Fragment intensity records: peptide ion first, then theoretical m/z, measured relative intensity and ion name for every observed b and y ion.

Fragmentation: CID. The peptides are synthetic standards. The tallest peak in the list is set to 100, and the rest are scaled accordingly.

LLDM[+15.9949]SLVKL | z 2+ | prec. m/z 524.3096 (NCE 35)
227.175	2	b_2
260.197	36	y_2
280.194	1	y_5^2
342.202	2	b_3
359.265	4	y_3
411.225	12	y_7^2
458.762	100	b_8^2
467.768	11	y_8^2
472.349	2	y_4
489.238	3	b_4
576.270	2	b_5
689.354	5	b_6
706.417	2	y_6
788.422	62	b_7
821.444	6	y_7
916.517	29	b_8
934.528	2	y_8

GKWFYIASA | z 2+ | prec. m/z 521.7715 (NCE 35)
177.087	23	y_2
186.124	5	b_2
248.124	33	y_3
361.208	31	y_4
372.203	20	b_3
433.732	7	b_7^2
477.248	76	b_8^2
493.261	29	y_8^2
671.340	10	y_6
682.335	65	b_5
795.419	100	b_6
857.419	15	y_7
866.456	75	b_7
953.488	14	b_8

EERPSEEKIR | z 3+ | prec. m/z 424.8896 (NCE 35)
175.119	32	y_1
208.653	16	y_3^2
273.174	100	y_4^2
288.203	68	y_2
415.194	5	b_3
416.298	42	y_3
429.738	26	y_7^2
507.788	42	y_8^2
545.341	37	y_4
572.309	5	y_9^2
728.321	42	b_6

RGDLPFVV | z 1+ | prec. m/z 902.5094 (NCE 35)
329.157	87	b_3
442.241	34	b_4
461.276	7	y_4
539.294	2	b_5
574.360	3	y_5
686.362	20	b_6
785.430	100	b_7

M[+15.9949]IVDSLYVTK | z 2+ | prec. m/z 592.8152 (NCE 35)
248.160	11	y_2
261.127	21	b_2
312.192	4	y_5^2
347.229	19	y_3
360.195	32	b_3
413.221	2	y_7^2
462.755	9	y_8^2
475.222	11	b_4
510.292	26	y_4
519.297	6	y_9^2
562.254	6	b_5
623.376	6	y_5
675.338	9	b_6
710.408	17	y_6
825.435	55	y_7
838.401	23	b_7
924.504	100	y_8
937.470	11	b_8
1037.588	6	y_9
1038.518	6	b_9

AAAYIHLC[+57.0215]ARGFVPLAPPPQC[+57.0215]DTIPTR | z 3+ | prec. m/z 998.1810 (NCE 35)
373.219	2	y_3
490.266	2	b_5
544.264	4	y_9^2
587.351	5	y_5
592.790	12	y_10^2
627.325	2	b_6
641.316	75	y_11^2
666.338	9	b_12^2
676.835	4	y_12^2
702.378	3	y_6
715.872	51	b_13^2
733.377	3	y_13^2
740.409	4	b_7
764.398	6	b_14^2
781.903	16	y_14^2
820.940	19	b_15^2
831.438	3	y_15^2
856.459	100	b_16^2
862.409	3	y_7
900.440	1	b_8
904.972	5	y_16^2
933.483	5	y_17^2
953.511	2	b_18^2
971.477	5	b_9
1011.533	2	y_18^2
1066.067	2	b_20^2
1087.520	6	y_9
1127.578	11	b_10
1146.082	1	b_21^2
1183.609	8	y_21^2
1184.599	14	b_11
1203.596	4	b_22^2
1252.138	13	y_22^2
1254.120	1	b_23^2
1281.626	72	y_11
1308.681	3	y_23^2
1310.662	3	b_24^2
1331.668	4	b_12
1352.663	6	y_12
1359.188	1	b_25^2
1390.212	2	y_24^2
1430.736	20	b_13
1562.800	13	y_14
1640.873	2	b_15
1661.868	1	y_15
1711.910	21	b_16

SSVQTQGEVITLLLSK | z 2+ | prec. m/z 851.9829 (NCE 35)
274.140	2	b_3
347.229	16	y_3
402.198	7	b_4
460.313	23	y_4
503.246	8	b_5
573.397	11	y_5
631.305	12	b_6
651.387	3	y_12^2
674.445	40	y_6
688.326	4	b_7
715.417	18	y_13^2
764.951	24	y_14^2
787.529	32	y_7
808.467	3	y_15^2
817.369	6	b_8
886.597	25	y_8
916.437	10	b_9
1015.640	14	y_9
1029.521	12	b_10
1072.661	100	y_10
1130.569	5	b_11
1200.720	41	y_11
1243.653	8	b_12
1301.767	52	y_12
1356.737	12	b_13
1429.826	7	y_13
1469.821	7	b_14
1556.853	2	b_15

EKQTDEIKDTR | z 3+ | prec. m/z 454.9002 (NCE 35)
276.167	100	y_2
316.690	38	y_5^2
381.211	21	y_6^2
391.194	7	y_3
489.249	14	y_8^2
519.289	3	y_4
544.267	69	b_9^2
553.278	31	y_9^2
602.278	7	b_5

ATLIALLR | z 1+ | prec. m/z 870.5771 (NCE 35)
286.176	22	b_3
288.203	6	y_2
399.260	31	b_4
401.287	15	y_3
470.297	100	b_5
472.324	20	y_4
583.381	78	b_6
585.408	17	y_5
696.465	22	b_7
698.492	17	y_6
799.540	7	y_7

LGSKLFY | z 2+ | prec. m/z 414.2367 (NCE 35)
171.113	20	b_2
182.081	72	y_1
250.166	1	b_5^2
258.145	2	b_3
323.700	4	b_6^2
329.150	18	y_2
386.240	6	b_4
442.234	1	y_3
499.324	11	b_5
570.329	4	y_4
646.392	100	b_6
657.361	58	y_5
714.382	58	y_6